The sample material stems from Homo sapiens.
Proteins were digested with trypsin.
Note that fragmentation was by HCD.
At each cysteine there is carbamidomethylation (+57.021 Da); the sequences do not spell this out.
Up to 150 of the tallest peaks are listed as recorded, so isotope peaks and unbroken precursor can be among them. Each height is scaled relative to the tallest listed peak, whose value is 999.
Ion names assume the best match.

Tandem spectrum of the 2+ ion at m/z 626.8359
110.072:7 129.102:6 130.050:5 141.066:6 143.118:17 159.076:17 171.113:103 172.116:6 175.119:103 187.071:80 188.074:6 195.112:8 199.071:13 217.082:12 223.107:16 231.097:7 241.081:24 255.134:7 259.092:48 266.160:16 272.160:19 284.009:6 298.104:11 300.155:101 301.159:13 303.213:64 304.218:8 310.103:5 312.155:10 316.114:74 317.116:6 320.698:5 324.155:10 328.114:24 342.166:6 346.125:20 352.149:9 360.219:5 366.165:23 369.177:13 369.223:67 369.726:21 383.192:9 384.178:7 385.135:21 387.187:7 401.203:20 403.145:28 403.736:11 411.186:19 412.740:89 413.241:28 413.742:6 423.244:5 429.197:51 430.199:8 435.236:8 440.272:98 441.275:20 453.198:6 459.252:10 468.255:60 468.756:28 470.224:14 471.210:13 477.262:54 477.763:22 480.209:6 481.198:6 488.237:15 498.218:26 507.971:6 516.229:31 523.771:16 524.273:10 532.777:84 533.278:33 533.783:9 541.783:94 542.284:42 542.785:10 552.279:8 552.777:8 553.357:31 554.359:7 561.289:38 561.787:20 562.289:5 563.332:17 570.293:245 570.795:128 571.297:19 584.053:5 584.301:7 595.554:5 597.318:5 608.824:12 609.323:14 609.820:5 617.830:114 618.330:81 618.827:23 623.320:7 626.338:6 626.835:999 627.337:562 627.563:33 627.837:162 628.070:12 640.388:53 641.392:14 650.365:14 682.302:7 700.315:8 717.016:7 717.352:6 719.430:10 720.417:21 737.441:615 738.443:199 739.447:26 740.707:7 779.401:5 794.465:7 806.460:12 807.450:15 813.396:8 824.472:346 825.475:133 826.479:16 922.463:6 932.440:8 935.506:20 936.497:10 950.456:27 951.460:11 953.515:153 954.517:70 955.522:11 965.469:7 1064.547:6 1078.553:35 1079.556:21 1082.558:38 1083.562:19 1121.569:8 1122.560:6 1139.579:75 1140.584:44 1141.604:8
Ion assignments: 110.072 (H immonium); 143.118 (a2); 159.076 (internal GE-CO); 171.113 (b2); 172.116 (b2 isotope); 175.119 (y1); 187.071 (internal GE); 188.074 (internal GE isotope); 199.071 (internal ES-H2O); 217.082 (internal ES); 231.097 (internal EE-CO); 241.081 (internal EE-H2O); 259.092 (internal EE); 266.160 (internal HK); 272.160 (a3); 298.104 (internal GEE-H2O); 300.155 (b3); 301.159 (b3 isotope); 303.213 (y2); 304.218 (y2 isotope); 316.114 (internal GEE); 317.116 (internal GEE isotope); 320.698 (y5 2+); 328.114 (internal EES-H2O); 346.125 (internal EES); 360.219 (y6-H2O 2+); 369.223 (y6 2+); 369.726 (y6 2+ isotope); 401.203 (a4); 403.145 (internal GEES); 403.736 (y7-H2O 2+); 411.186 (b4-H2O); 412.740 (y7 2+); 413.241 (y7 2+ isotope); 413.742 (y7 2+ 2nd isotope); 423.244 (y3-NH3); 429.197 (b4); 430.199 (b4 isotope); 435.236 (internal PSLH); 440.272 (y3); 441.275 (y3 isotope); 468.255 (y8-H2O 2+); 468.756 (y8-H2O 2+ isotope); 477.262 (y8 2+); 477.763 (y8 2+ isotope); 488.237 (a5); 498.218 (b5-H2O); 516.229 (b5); 532.777 (y9-H2O 2+); 533.278 (y9-H2O 2+ isotope); 533.783 (y9-H2O 2+ 2nd isotope); 541.783 (y9 2+); 542.284 (y9 2+ isotope); 542.785 (y9 2+ 2nd isotope); 553.357 (y4); 554.359 (y4 isotope); 561.289 (y10-H2O 2+); 561.787 (y10-H2O 2+ isotope); 562.289 (y10-H2O 2+ 2nd isotope); 563.332 (internal PSLHK); 570.293 (y10 2+); 570.795 (y10 2+ isotope); 571.297 (y10 2+ 2nd isotope); 617.830 (precursor-H2O 2+); 618.330 (precursor-H2O 2+ isotope); 618.827 (precursor-H2O 2+ 2nd isotope); 626.835 (precursor 2+); 627.337 (precursor 2+ isotope); 627.837 (precursor 2+ 2nd isotope); 640.388 (y5); 641.392 (y5 isotope); 682.302 (b7-H2O); 700.315 (b7); 719.430 (y6-H2O); 720.417 (y6-NH3); 737.441 (y6); 738.443 (y6 isotope); 739.447 (y6 2nd isotope); 806.460 (y7-H2O); 807.450 (y7-NH3); 813.396 (b8); 824.472 (y7); 825.475 (y7 isotope); 826.479 (y7 2nd isotope); 922.463 (a9); 932.440 (b9-H2O); 935.506 (y8-H2O); 936.497 (y8-NH3); 950.456 (b9); 951.460 (b9 isotope); 953.515 (y8); 954.517 (y8 isotope); 955.522 (y8 2nd isotope); 1064.547 (y9-H2O); 1078.553 (b10); 1079.556 (b10 isotope); 1082.558 (y9); 1083.562 (y9 isotope); 1121.569 (y10-H2O); 1139.579 (y10); 1140.584 (y10 isotope)
Proposed sequence: LGEESPSLHKR
P(correct): 99%
PTMs: none; Formula: C53H89N17O18; Monoisotopic mass: 1251.6571 Da; Mass error: +0.1 ppm; Bonds covered: 10 of 10; Protein match: tRNA-dihydrouridine(20) synthase [NAD(P)+]-like (DUS2, Q9NX74); Taxon: Homo sapiens; Precursor neutral mass: 1251.657 Da; Order taken from the database: none